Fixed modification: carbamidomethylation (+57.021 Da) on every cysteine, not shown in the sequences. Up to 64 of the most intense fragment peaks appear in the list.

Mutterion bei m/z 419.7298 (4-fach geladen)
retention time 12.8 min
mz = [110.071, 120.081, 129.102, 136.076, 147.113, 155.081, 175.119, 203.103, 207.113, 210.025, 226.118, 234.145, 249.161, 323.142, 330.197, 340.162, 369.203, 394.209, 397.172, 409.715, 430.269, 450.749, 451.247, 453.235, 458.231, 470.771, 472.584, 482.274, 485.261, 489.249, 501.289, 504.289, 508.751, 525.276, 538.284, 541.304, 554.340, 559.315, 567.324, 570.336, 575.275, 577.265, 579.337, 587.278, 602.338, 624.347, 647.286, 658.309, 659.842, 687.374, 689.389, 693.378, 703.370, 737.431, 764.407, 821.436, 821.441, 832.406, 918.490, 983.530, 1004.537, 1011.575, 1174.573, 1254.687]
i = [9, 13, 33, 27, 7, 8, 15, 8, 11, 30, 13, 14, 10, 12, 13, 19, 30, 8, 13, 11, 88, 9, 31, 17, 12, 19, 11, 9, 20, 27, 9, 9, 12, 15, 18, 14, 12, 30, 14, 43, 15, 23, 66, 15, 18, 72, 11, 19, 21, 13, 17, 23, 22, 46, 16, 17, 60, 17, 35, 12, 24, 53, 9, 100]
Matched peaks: 175.12 [y1 +R] | 369.20 [y3 +HG] | 579.34 [y5 +PL] | 693.38 [y6 +N] | 764.41 [y7 +A] | 821.44 [y8 +G] | 918.49 [y9 +P] | 129.10 [b2²⁺ +KK] | 687.37 [b6] | 983.53 [b10] | 226.12 [internal APG] | 340.16 [internal PGAN] | 110.07 [immonium H] | 120.08 [immonium F]
Leading candidate: KKGEPFAPGANPLHGR
Conf.: confident
PTMs: none; Formula: C75H118N24O20; Calculated monoisotopic mass: 1674.8954 Da; Precursor error: -3.2 ppm; Intensity explained: 22%; Backbone bonds with an ion: 9 of 15; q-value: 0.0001; Order not fixed by the main ion series: G3-F6, P12-L13, H14-G15
Another precursor seems to contribute: M(ox)KETAEAYLGHPVSK (4+, m/z 419.96): 147.11 [y1] | 234.15 [y2] | 430.27 [y4] | 567.32 [y5] | 577.27 [b5] | 624.35 [y6] | 737.43 [y7]

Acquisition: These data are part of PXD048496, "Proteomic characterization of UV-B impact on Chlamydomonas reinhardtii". Derived from Chlamydomonas reinhardtii. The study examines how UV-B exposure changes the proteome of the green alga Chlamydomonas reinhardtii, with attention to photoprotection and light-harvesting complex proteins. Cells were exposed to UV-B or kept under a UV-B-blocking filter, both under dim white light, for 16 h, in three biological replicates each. Sample conditions: material: cells, membrane-enriched pellet; treatment: UV-B; time: 16 h; medium: High Salt Medium. The digestion used trypsin. MS/MS acquired on Q Exactive HF.